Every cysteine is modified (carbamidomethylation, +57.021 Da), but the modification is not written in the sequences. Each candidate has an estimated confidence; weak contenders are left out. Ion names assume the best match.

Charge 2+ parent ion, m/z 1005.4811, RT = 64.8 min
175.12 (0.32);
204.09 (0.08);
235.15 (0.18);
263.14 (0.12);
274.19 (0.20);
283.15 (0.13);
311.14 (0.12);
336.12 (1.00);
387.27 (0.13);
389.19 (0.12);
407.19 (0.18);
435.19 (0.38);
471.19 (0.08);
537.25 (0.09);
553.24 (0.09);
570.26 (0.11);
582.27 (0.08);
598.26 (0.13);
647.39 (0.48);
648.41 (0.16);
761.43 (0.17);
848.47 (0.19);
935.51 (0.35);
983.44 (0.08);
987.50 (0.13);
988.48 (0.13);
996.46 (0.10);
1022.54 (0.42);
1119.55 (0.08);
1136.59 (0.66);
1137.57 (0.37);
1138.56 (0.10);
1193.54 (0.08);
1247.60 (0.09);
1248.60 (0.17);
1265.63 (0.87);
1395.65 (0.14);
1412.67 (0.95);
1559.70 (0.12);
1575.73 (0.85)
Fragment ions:
  175.12 y1
  263.14 internal-YV
  274.19 y2
  283.15 internal-YF-28
  311.14 internal-YF
  336.12 b3
  387.27 y3
  435.19 b4
  570.26 a5
  598.26 b5
  647.39 y5
  761.43 y6
  848.47 y7
  935.51 y8
  996.46 prec-18^2
  1022.54 y9
  1119.55 y10-17
  1136.59 y10
  1247.60 y11-18
  1248.60 y11-17
  1265.63 y11
  1395.65 y12-17
  1412.67 y12
  1575.73 y13
Likeliest peptide: GDYVYFENSSSNPYLVR
Probability: 99%
Not ruled out: none
Modified residues: none
Precursor error: +15.4 ppm
Bond coverage: 13 of 16
Peptide ends: one end was not made by the enzyme

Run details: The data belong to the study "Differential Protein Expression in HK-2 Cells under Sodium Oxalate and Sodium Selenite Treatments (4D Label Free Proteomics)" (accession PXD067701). Source organism: Homo sapiens. Experimental condition: strain: HK-2; material: cells. Enzyme used for proteolysis: trypsin. Data were collected with HCD fragmentation on Q Exactive.